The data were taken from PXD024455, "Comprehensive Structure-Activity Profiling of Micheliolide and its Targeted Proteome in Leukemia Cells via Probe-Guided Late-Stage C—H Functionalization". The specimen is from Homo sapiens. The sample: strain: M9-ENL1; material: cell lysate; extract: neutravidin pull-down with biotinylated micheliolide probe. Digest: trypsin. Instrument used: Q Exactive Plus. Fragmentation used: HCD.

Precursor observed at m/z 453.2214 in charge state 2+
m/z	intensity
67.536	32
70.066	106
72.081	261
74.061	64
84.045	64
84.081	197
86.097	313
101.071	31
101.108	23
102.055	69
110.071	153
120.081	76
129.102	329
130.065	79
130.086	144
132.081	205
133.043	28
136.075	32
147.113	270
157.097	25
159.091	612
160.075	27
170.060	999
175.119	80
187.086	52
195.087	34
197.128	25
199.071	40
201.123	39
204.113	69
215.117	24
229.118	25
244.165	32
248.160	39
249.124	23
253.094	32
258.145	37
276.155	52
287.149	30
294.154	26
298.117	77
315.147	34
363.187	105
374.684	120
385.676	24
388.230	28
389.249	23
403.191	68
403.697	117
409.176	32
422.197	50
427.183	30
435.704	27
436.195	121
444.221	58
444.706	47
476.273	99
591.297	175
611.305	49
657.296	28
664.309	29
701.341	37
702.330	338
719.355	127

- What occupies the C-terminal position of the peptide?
  Residue: lysine (K).

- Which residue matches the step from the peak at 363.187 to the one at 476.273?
  Delta = 113.086; match: leucine or isoleucine (L/I) (residue mass 113.084).

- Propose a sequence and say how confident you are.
  WQDLSEK
Conf.: 99%

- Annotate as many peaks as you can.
  y(1) 147.113, y(2) 276.155, y(3) 363.187, y(4) 476.273, y(5) 591.297, y(6) 719.355, b(2) 315.147, y(1)-18 129.102, y(1)-17 130.086, y(2)-18 258.145, y(6)-18 701.341, y(6)-17 702.330, b(2)-17 298.117, a(2) 287.149, prec-17(2+) 444.706, immonium E-18 84.045, immonium K-17 84.081, immonium L/I 86.097, immonium Q 101.071, immonium K 101.108, immonium E 102.055, immonium W 159.091

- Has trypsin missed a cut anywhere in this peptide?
  There are none.

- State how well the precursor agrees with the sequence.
  The calculated m/z comes out at 453.2218, for an error of -0.9 ppm.

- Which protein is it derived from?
  Putative neutrophil cytosol factor 1B (NCF1B, A6NI72), residues 33 to 39 (not unique: other genes encoding it, 2).